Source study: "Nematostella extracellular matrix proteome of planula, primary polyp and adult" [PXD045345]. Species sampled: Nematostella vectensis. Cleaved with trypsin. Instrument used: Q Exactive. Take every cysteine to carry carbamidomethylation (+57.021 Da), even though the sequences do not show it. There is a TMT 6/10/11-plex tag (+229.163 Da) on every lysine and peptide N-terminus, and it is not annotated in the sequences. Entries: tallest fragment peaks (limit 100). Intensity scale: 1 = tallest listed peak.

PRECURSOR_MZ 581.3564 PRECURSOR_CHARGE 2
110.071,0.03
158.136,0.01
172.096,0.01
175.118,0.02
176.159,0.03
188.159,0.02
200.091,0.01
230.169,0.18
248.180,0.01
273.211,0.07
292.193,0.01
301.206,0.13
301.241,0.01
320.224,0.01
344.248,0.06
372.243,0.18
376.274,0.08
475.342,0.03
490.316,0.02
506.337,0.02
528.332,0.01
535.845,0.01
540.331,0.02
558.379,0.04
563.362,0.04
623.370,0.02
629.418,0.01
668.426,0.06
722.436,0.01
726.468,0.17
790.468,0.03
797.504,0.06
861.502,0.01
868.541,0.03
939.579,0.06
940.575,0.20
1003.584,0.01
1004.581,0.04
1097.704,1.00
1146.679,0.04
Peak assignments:
230.17 cleaved tag
273.21 a1+
301.21 b1+
344.25 a2+
372.24 b2+
376.27 y1+
475.34 y2+
540.33 b4+
558.38 y3-CH4SO+
623.37 b5-CH4SO+
629.42 y4-CH4SO+
722.44 b6-CH4SO+
726.47 y5-CH4SO+
790.47 y5+
797.50 y6-CH4SO+
861.50 y6+
Candidate: AAPAM(ox)VK, probability 99%
Mods: oxidation on M5 | Calculated monoisotopic mass: 1160.6993 Da | Explained intensity: 39% | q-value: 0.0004 | Protein: Uncharacterized protein (NEMVEDRAFT_v1g240580, A7RTJ6) | Protein's organism: Nematostella vectensis | Neutral mass: 1160.698 Da | Order taken from the database: P3-A4